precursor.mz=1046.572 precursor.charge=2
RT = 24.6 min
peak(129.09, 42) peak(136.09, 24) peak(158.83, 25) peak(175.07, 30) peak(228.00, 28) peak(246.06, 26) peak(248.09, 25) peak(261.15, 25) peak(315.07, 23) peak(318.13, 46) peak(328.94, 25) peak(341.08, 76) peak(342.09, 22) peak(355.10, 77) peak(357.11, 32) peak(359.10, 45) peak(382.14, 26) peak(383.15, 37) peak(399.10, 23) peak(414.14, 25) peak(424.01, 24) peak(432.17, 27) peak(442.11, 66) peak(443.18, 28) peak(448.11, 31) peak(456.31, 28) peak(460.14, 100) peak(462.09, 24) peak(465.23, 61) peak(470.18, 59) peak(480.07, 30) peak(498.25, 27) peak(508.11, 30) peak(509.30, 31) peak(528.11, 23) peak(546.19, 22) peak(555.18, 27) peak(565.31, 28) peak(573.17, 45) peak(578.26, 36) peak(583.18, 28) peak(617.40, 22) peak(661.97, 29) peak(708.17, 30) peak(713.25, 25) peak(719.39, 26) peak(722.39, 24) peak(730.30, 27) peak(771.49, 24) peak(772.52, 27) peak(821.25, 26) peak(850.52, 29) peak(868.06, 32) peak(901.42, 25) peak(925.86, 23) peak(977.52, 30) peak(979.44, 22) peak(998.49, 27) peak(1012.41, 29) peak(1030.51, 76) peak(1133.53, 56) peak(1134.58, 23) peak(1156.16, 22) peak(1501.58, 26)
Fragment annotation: 508.11 is y4; 850.52 is y7 +TLK; 1133.53 is y10 +PVS; 1501.58 is y14; 175.07 is b2 +SS; 246.06 is b3 +A; 359.10 is b4 +I; 460.14 is b5 +T; 129.09 is y1-H2O; 228.00 is b3-H2O; 341.08 is b4-H2O; 442.11 is b5-H2O; 573.17 is b6-H2O; 432.17 is a5; 136.09 is immonium Y; 1134.58 is y10 isotope
ID: SSAITMPISAPVSTLKPTYK [0.90]
Mods: none | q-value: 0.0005 | Protein: Uncharacterized protein, isoform B (Dmel\CG10600, B7YZX6) | Location: 1312-1331 | Organism: Drosophila melanogaster | Precursor neutral mass: 2091.129 Da | Residues the ladder does not order: P7-A10, P11-S13, T14-K16, P17-K20

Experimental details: Species in the dataset: Drosophila melanogaster and Homo sapiens. Enzyme: trypsin. The measurements were made on Orbitrap Fusion. MS2 resolution: low (0.5 m/z tolerance).